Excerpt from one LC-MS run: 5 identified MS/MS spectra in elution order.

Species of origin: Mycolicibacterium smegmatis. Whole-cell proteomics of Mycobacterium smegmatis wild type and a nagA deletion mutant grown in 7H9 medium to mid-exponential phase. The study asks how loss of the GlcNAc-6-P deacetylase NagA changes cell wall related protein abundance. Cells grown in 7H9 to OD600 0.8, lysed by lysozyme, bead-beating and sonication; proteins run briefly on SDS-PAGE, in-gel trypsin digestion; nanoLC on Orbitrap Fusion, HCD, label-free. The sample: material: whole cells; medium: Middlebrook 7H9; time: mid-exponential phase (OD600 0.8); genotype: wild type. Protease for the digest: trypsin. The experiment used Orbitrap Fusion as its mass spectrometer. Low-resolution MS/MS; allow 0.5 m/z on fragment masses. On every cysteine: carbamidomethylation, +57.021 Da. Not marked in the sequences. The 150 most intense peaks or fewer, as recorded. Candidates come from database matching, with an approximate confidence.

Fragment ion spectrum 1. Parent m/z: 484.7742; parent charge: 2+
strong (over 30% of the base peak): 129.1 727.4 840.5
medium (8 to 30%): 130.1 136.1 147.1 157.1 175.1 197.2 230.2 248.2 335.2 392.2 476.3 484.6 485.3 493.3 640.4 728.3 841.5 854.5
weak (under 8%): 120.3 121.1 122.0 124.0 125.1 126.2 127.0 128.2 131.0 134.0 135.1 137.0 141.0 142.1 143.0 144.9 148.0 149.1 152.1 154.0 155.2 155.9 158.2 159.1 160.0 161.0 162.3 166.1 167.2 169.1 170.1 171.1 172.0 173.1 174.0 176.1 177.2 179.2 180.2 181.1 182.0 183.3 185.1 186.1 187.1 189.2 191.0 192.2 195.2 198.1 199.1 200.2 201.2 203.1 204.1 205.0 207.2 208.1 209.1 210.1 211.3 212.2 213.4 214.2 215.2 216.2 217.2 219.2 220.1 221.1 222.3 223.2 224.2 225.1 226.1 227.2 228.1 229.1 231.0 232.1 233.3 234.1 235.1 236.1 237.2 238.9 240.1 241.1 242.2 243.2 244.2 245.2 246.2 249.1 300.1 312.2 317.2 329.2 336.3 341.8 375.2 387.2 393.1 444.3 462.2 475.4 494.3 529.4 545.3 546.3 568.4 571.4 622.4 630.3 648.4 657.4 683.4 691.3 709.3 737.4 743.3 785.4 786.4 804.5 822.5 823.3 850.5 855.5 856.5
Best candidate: KLSFTGSTK (high)
Molecular formula: C43H73N11O14
Calculated monoisotopic mass: 967.5338 Da
Precursor mass error: +0.0 ppm
Backbone bonds with an ion: 8 of 8
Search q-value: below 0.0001
Interpreted peaks:
mz,ion
129.1,y1-18
147.1,y1
214.2,a2
224.2,b2-18
230.2,y2-18
242.2,b2
248.2,y2
317.2,y3-18
329.2,b3
335.2,y3
375.2,y4-17
392.2,y4
493.3,y5
494.3,y5 iso1
622.4,y6-18
640.4,y6
709.3,y7-18
727.4,y7
728.3,y7 iso1
804.5,b8-18
840.5,y8
841.5,y8 iso1

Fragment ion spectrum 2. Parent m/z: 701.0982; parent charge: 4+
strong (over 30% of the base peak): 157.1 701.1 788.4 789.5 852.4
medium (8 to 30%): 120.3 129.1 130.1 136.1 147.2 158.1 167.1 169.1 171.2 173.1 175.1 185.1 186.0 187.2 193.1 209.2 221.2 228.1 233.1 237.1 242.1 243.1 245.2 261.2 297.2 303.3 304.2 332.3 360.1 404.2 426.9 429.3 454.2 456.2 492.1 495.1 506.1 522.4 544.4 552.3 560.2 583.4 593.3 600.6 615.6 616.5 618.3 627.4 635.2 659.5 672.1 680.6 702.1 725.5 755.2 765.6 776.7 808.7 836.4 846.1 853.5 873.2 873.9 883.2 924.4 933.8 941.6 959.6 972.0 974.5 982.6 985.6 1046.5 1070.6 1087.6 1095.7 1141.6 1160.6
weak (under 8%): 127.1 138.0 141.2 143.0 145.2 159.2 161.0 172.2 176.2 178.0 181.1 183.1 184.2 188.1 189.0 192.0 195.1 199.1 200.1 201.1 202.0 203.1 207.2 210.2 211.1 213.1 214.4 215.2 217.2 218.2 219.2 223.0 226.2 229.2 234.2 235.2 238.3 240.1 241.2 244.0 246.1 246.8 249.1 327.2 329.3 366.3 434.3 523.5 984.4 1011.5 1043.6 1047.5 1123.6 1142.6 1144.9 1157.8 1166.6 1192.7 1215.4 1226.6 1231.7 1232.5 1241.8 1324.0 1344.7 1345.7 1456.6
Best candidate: ALGMDEDKLNVSGGAIALGHPFGM[Oxidation]TGAR (high)
Molecular formula: C119H193N35O39S2
Calculated monoisotopic mass: 2800.3636 Da
Precursor mass error: +0.0 ppm
Backbone bonds with an ion: 12 of 27
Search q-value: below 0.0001
Protein: Beta-ketoadipyl CoA thiolase (MSMEG_5273, A0R2Y1)
Position in protein: 341-368
Interpreted peaks:
mz,ion
120.3,immonium F
157.1,a2 or y1-18
167.1,b2-18
175.1,y1
185.1,b2
228.1,y2-18
242.1,b3
303.3,y3
404.2,y4
426.9,y8^2+
544.4,b10^2+
755.2,y7
808.7,y17^2+
852.4,y8
853.5,y8 iso1
972.0,y20^2+
1046.5,y10
1047.5,y10 iso1
1087.6,b10
1141.6,y11-18
1142.6,y11-18 iso1
1157.8,y23^2+

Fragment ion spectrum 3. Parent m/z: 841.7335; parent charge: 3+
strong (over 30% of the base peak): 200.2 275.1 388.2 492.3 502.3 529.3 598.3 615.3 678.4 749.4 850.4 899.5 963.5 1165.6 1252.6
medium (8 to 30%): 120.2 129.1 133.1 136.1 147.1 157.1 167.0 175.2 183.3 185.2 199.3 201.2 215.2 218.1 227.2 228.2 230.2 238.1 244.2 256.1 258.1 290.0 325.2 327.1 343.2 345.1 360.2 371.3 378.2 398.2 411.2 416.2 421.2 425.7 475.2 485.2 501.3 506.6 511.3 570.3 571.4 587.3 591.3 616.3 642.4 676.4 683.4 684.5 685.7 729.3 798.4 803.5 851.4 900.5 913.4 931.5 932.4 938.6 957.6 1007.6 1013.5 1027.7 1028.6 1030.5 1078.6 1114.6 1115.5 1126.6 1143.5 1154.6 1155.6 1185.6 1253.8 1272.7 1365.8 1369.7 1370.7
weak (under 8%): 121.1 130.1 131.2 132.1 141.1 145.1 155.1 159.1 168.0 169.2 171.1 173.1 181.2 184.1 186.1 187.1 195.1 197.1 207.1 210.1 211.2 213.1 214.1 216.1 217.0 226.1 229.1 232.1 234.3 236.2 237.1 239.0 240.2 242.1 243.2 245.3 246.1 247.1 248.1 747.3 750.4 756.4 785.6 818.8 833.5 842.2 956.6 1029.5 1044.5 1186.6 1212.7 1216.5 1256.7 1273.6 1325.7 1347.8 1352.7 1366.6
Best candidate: MGYKEIEVGFPSASQTDFDFVR (high)
Molecular formula: C114H167N27O36S
Calculated monoisotopic mass: 2522.1788 Da
Precursor mass error: -0.0 ppm
Backbone bonds with an ion: 11 of 21
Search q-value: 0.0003
Protein: 2-isopropylmalate synthase (leuA, I7GGA0)
Position in protein: 103-124
Interpreted peaks:
mz,ion
120.2,immonium F
136.1,immonium Y
157.1,y1-18
171.1,b2-18
175.2,y1
256.1,y2-18
421.2,y3
591.3,b5-18
683.4,y5
798.4,y6
833.5,b7-18
899.5,y7
900.5,y7 iso1
1007.6,b9
1027.7,y8
1028.6,y8 iso1
1114.6,y9
1154.6,b10
1185.6,y10
1186.6,y10 iso1
1272.7,y11
1273.6,y11 iso1
1369.7,y12
1370.7,y12 iso1

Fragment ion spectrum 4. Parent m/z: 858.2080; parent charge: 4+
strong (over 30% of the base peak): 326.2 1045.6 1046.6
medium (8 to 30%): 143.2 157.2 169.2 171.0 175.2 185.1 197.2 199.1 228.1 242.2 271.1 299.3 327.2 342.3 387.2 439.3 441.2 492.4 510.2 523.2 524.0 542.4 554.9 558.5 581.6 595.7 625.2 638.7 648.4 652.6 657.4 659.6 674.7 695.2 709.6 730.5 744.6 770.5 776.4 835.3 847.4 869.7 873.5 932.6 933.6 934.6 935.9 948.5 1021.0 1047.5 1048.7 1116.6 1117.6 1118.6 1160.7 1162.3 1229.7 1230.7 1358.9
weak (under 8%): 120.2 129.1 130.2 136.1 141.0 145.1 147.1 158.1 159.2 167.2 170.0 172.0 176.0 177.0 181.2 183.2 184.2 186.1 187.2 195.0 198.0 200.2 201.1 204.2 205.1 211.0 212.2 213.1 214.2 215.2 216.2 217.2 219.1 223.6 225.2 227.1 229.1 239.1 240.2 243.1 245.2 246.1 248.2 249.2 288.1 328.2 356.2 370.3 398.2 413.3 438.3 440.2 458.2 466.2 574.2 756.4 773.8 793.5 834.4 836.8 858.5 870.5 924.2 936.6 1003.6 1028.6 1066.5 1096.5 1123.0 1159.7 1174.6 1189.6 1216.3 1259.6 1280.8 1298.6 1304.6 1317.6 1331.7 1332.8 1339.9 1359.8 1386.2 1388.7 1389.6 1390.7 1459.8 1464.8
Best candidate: IAGGLAAAGIGHGDAVGVLAGFPVEIAPTAQGVWMR (high)
Molecular formula: C155H245N43O43S
Calculated monoisotopic mass: 3428.8027 Da
Precursor mass error: +0.1 ppm
Backbone bonds with an ion: 18 of 35
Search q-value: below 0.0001
Protein: Putative ligase MSMEG_5435/MSMEI_5285 (MSMEG_5435, A0R3D6)
Position in protein: 42-77
Interpreted peaks:
mz,ion
120.2,immonium F
157.2,a2 or y1-18
159.2,immonium W
167.2,b2-18
175.2,y1
185.1,b2
214.2,a3
242.2,b3
288.1,y2-18
299.3,b4
492.4,y3
581.6,b14^2+
648.4,y5
695.2,b17^2+
744.6,b18^2+
776.4,y6
847.4,y7
935.9,y28^3+
948.5,y8
1045.6,y9
1116.6,y10
1229.7,y11
1230.7,y11 iso1
1331.7,b16
1358.9,y12
1359.8,y12 iso1
1388.7,b17
1389.6,b17 iso1

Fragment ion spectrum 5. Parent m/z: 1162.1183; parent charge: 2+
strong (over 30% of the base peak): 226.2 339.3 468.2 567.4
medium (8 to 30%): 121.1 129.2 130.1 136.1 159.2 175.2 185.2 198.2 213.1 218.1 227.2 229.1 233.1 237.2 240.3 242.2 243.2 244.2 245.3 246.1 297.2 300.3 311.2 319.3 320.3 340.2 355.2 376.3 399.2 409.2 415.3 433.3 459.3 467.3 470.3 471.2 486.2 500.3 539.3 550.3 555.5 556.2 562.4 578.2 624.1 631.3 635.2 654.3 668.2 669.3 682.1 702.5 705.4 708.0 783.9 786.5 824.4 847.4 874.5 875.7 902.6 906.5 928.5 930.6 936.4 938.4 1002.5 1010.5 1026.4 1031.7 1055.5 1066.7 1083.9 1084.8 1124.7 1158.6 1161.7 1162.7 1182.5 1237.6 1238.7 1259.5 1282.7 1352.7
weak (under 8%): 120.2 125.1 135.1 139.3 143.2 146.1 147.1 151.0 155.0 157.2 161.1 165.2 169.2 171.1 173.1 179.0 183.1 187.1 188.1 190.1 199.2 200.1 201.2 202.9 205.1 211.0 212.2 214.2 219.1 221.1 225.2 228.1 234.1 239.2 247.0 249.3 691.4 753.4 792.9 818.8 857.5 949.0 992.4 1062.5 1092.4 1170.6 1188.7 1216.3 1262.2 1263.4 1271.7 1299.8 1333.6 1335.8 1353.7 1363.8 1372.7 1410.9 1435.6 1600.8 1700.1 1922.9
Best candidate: GVPQIEVTFDIDANGIVHVTAK (high)
Molecular formula: C104H167N27O33
Calculated monoisotopic mass: 2322.2220 Da
Precursor mass error: +0.0 ppm
Backbone bonds with an ion: 12 of 21
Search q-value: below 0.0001
Protein: Chaperone protein DnaK (dnaK, A0QQC8)
Position in protein: 442-463
Interpreted peaks:
mz,ion
120.2,immonium F
129.2,a2 or y1-18
147.1,y1
157.2,b2
201.2,y2-17
218.1,y2
226.2,a3
319.3,y3
467.3,a5
555.5,y5
624.1,b6
654.3,y6
705.4,b7-18
824.4,b8 or y8
938.4,y9
1124.7,y11
1182.5,b11-17
1237.6,y12
1238.7,y12 iso1
1335.8,y13-17
1352.7,y13
1353.7,y13 iso1
1600.8,y15
1700.1,y16